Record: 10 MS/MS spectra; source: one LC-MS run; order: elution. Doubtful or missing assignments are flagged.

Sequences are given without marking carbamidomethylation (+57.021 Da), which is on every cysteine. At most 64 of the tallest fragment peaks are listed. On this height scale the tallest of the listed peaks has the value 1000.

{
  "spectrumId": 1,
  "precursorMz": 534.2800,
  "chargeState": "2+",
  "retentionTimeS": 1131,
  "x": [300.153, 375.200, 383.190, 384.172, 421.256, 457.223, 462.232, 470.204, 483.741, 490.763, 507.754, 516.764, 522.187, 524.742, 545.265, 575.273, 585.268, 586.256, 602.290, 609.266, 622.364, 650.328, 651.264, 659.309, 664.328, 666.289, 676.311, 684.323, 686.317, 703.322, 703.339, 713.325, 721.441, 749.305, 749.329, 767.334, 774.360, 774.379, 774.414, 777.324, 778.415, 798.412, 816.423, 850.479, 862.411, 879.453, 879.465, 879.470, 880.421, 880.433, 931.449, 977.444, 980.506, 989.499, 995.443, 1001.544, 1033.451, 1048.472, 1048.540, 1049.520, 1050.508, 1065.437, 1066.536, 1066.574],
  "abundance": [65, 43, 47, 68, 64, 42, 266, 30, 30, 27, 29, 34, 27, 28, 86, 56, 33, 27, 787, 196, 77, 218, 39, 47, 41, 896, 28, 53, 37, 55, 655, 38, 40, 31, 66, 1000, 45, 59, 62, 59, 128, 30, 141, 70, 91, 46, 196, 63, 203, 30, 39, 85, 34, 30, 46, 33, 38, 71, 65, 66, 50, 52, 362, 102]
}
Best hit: STTKNDVFR
Confidence: 90%
Matched peaks: {"y3": 421.256, "y8++": 490.763, "y5": 650.328, "y6": 778.415, "y7": 879.470}

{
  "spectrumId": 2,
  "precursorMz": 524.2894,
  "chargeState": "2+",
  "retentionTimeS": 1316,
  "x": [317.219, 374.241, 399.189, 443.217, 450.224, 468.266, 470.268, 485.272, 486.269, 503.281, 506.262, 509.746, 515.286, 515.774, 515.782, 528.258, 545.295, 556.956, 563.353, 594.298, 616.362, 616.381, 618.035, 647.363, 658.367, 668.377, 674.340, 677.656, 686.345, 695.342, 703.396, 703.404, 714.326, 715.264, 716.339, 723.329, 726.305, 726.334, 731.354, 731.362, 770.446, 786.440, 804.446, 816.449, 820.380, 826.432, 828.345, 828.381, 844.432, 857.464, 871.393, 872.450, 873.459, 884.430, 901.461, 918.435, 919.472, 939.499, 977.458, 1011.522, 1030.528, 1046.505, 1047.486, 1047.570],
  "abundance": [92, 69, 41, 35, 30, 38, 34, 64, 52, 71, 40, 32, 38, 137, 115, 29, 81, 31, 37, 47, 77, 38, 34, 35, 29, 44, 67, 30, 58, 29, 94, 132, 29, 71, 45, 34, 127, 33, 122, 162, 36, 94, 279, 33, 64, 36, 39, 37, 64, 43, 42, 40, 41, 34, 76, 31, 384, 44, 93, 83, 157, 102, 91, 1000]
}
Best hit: KDTSLEGLGK
Confidence: 99%
Matched peaks: {"y3": 317.219, "y4": 374.241, "y5-H2O": 485.272, "y5": 503.281, "parent-H2O++": 515.286, "parent-NH3++": 515.774, "b5-NH3": 528.258, "b5": 545.295, "y6": 616.362, "b6": 674.340, "y7": 703.396, "b7-NH3": 714.326, "b7": 731.354, "y8-H2O": 786.440, "y8": 804.446, "a8": 816.449, "b8-H2O": 826.432, "b8": 844.432, "b9-NH3": 884.430, "b9": 901.461, "y9": 919.472, "parent": 1047.570}

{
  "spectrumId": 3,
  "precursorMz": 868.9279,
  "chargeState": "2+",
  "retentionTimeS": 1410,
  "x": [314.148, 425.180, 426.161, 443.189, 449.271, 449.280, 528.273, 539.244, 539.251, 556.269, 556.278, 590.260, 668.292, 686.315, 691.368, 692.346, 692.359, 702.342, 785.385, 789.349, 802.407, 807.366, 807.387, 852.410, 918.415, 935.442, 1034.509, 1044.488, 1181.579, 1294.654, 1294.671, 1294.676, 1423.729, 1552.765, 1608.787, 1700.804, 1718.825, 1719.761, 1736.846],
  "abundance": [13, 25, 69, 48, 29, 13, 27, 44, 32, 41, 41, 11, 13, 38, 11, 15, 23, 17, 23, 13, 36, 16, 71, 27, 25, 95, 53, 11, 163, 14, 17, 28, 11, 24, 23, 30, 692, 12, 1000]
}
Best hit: QGQEIFVQDNESSKK
Confidence: 99%
Matched peaks: {"b3": 314.148, "b4-H2O": 425.180, "b4-NH3": 426.161, "b4": 443.189, "y4": 449.271, "b5-NH3": 539.244, "b5": 556.269, "b6-NH3": 686.315, "y6": 692.359, "b7-NH3": 785.385, "b7": 802.407, "y7": 807.387, "y8-NH3": 918.415, "y8": 935.442, "y9": 1034.509, "y10": 1181.579, "y11": 1294.671, "y14": 1608.787, "parent": 1736.846}

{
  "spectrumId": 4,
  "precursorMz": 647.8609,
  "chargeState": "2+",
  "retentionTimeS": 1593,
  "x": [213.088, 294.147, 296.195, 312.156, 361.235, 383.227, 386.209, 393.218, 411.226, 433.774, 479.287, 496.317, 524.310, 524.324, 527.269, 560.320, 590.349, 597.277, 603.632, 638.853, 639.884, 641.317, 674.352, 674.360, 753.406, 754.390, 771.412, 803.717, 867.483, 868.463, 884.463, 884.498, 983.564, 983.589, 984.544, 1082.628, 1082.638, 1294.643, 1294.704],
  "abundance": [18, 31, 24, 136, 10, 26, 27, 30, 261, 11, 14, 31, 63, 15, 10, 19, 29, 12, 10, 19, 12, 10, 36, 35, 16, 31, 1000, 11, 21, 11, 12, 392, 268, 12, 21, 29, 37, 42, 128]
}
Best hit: DPVVIPNAEGKR
Confidence: 99%
Matched peaks: {"b2": 213.088, "b3-H2O": 294.147, "internal-PVV": 296.195, "b3": 312.156, "y7++": 386.209, "b4-H2O": 393.218, "b4": 411.226, "a5": 496.317, "b5": 524.310, "y5": 560.320, "y11++": 590.349, "parent-H2O++": 638.853, "y6": 674.360, "y7-H2O": 753.406, "y7-NH3": 754.390, "y7": 771.412, "y8-NH3": 867.483, "y8": 884.498, "y9": 983.564, "y10": 1082.628}

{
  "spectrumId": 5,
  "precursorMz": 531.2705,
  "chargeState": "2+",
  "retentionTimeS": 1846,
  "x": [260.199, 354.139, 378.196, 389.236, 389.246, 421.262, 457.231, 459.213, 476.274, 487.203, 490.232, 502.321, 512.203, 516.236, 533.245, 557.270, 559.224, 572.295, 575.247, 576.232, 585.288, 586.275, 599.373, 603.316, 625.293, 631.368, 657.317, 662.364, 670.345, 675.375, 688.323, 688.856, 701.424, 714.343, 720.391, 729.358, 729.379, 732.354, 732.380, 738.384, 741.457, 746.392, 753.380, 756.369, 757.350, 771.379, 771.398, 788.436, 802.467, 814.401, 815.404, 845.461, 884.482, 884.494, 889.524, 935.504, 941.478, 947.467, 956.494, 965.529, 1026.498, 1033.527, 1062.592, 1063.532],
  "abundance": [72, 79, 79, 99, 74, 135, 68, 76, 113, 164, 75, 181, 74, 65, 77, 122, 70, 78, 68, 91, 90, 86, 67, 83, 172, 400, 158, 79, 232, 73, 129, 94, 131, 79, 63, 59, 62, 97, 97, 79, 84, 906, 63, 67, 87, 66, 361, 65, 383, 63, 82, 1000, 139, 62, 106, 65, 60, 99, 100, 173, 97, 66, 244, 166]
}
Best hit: SEVDEIEIK
Confidence: 99%
Matched peaks: {"y2": 260.199, "y3": 389.236, "internal-VDEI": 457.231, "internal-DEIE": 487.203, "y4": 502.321, "y5": 631.368, "y6-NH3": 729.358, "y6": 746.392, "y7": 845.461, "y8-H2O": 956.494}

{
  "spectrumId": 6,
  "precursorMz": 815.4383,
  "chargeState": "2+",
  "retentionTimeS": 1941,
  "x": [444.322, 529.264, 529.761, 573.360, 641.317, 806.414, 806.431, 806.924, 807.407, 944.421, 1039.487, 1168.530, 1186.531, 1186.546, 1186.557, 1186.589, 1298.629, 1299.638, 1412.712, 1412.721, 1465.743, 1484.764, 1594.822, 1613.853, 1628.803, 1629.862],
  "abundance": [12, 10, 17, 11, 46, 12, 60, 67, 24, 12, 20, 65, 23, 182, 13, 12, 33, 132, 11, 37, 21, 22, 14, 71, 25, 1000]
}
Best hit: QHTREEYLELIAK
Confidence: 90%
Matched peaks: {"y4": 444.322, "b8++": 529.264, "y5": 573.360, "b10-H2O++": 641.317, "parent-H2O++": 806.431, "parent-NH3++": 806.924, "b7": 944.421, "b8-H2O": 1039.487, "b9-H2O": 1168.530, "b9": 1186.546, "b10": 1299.638, "b11": 1412.712, "b12-H2O": 1465.743, "y12-NH3": 1484.764, "parent": 1629.862}

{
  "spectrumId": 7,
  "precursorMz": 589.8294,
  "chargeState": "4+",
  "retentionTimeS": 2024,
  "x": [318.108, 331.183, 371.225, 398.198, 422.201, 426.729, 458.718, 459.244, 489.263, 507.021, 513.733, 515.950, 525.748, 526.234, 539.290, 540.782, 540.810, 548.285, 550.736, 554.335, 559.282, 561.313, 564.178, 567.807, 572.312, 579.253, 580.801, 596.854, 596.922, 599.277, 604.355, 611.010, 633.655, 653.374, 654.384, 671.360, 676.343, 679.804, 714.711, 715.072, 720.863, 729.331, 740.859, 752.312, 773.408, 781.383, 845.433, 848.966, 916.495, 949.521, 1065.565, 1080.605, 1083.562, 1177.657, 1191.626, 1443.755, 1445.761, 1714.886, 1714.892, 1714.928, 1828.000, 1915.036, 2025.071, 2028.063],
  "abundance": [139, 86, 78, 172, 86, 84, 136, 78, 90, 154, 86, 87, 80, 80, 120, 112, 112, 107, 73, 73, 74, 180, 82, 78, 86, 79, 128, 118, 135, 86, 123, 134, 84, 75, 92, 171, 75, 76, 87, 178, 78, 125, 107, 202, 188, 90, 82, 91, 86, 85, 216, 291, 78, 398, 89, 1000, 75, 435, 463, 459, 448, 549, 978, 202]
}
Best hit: ITVQSIGLTPHEPLESHIEKK
Confidence: 90%
Matched peaks: {"y7-H2O++": 426.729, "y9++": 540.810, "y15+++": 572.312, "y5": 654.384, "y19+++": 714.711, "y15-H2O++": 848.966, "y17-NH3++": 949.521, "y9": 1080.605, "y10-H2O": 1191.626, "y12": 1443.755, "y15": 1714.928, "y16": 1828.000, "y17": 1915.036, "y18-H2O": 2025.071}

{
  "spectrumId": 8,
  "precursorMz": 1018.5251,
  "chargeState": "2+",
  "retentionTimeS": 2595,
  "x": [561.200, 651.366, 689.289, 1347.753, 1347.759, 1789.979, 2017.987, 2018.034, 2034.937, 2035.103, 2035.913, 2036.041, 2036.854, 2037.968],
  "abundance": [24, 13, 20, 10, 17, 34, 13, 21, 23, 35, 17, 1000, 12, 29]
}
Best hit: MDEGQKPSTGQLIYLIDK
Confidence: 60%
Matched peaks: {"b5": 561.200, "y5": 651.366, "b6": 689.289, "y12": 1347.753, "y16": 1789.979, "parent": 2036.041}

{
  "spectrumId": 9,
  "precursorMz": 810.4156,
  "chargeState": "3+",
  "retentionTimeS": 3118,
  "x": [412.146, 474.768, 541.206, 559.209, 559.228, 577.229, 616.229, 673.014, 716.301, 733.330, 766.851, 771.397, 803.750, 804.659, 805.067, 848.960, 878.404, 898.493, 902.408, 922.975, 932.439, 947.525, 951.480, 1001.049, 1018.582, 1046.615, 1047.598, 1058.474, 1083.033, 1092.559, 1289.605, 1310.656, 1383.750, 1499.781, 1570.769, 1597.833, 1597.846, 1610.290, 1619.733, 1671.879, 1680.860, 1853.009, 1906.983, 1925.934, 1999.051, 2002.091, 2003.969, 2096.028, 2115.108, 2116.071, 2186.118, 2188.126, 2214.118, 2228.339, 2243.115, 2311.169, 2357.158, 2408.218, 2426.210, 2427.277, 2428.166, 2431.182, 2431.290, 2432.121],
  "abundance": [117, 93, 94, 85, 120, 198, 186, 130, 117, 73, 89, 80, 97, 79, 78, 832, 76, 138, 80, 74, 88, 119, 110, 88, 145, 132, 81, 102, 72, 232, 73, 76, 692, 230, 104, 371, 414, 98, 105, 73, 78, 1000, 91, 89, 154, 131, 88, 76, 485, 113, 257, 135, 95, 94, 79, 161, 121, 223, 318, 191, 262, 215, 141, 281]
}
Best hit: ENADFGVVVDPDVDRLALIDEK
Confidence: 90%
Matched peaks: {"b4-H2O": 412.146, "b5-H2O": 559.209, "b5": 577.229, "b6-H2O": 616.229, "b7-NH3": 716.301, "y15++": 848.960, "y16++": 898.493, "y12": 1383.750, "y14": 1597.846, "y17": 1853.009, "b18": 1925.934, "y19": 2115.108, "y20": 2186.118}

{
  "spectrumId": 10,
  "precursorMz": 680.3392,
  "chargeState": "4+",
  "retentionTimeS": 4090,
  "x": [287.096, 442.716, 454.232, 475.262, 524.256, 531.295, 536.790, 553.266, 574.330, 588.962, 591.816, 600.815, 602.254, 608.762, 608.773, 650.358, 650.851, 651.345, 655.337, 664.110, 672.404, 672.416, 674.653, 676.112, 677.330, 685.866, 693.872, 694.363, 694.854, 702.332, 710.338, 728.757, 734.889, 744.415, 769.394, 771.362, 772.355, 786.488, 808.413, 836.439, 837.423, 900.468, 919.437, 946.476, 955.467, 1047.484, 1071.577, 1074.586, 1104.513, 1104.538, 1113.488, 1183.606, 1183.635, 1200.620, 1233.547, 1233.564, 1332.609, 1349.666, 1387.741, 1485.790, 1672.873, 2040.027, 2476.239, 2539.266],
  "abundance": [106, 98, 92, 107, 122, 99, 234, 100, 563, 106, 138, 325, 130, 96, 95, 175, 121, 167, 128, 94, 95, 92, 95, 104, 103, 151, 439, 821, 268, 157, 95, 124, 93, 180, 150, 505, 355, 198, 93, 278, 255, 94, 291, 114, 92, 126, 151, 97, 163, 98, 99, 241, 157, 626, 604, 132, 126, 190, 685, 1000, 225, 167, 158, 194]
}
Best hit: YDSVHGIFQGEVSVEGNDLVVNGKR
Confidence: 90%
Matched peaks: {"internal-GND": 287.096, "b9++": 524.256, "y11-H2O++": 591.816, "y11++": 600.815, "b5": 602.254, "b11-NH3++": 608.762, "y12++": 650.358, "y6": 672.416, "y13++": 693.872, "b13++": 710.338, "y14-NH3++": 734.889, "b7": 772.355, "y16++": 836.439, "y17++": 900.468, "b8": 919.437, "b9": 1047.484, "y10": 1071.577, "b10": 1104.513, "y11-NH3": 1183.606, "y11": 1200.620, "b11": 1233.547, "b12": 1332.609, "y14": 1485.790}

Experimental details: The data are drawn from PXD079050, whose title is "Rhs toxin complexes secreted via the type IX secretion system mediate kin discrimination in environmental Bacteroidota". Biological source: Chryseobacterium nematophagum. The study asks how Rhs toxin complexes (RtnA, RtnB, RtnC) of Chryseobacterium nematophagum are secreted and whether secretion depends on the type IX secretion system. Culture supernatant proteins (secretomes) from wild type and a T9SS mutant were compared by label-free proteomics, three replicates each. Experimental condition: material: culture supernatant (secreted proteins); time: overnight culture; extract: TCA precipitation. Protein cleavage by trypsin. These spectra were measured on timsTOF HT.